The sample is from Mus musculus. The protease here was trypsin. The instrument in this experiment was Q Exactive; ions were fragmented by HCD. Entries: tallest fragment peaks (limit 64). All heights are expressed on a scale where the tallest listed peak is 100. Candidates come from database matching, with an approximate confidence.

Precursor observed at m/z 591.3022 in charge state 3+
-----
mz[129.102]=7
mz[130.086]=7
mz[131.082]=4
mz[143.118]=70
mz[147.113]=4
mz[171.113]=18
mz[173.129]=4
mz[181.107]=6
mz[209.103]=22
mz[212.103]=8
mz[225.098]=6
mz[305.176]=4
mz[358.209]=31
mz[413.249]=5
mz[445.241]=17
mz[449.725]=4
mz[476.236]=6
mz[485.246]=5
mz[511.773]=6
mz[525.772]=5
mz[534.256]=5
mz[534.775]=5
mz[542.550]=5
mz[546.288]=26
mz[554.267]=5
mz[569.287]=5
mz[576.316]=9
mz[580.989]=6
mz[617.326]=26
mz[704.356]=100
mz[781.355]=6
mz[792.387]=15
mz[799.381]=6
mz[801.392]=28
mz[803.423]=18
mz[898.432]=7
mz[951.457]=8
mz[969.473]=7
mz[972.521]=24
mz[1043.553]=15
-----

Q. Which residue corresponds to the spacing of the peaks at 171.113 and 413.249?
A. Difference 242.136, in line with lysine (K) with a diglycine remnant of ubiquitin (residue mass 242.138).

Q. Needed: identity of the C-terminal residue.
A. Residue: lysine (K).

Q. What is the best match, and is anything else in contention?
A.
- AVK[+114.0429]SHSSGTVSATSPNK (confident)

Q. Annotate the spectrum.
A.
- 147.113: y1
- 131.082: y2++
- 358.209: y3
- 445.241: y4
- 546.288: y5
- 617.326: y6
- 704.356: y7
- 803.423: y8
- 801.392: y15++
- 171.113: b2
- 413.249: b3
- 969.473: b9
- 485.246: b9++
- 534.775: b10++
- 129.102: y1-H2O
- 130.086: y1-NH3
- 792.387: y15-H2O++
- 951.457: b9-H2O
- 476.236: b9-H2O++
- 525.772: b10-H2O++
- 569.287: b11-H2O++
- 143.118: a2
- 212.103: internal-PN
- 225.098: internal-SH
- 554.267: internal-K[+114.0429]SHS

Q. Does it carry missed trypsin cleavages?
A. There are none.

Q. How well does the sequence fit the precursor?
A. The calculated m/z is 591.3026, so the error is -0.7 ppm.

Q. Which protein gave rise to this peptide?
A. HMG box-containing protein 1 (Hbp1, Q8R316), residues 419 to 435.

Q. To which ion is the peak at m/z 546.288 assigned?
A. Peak at m/z 546.288, assigned y5: the last 5 residues (TSPNK), charge 1+.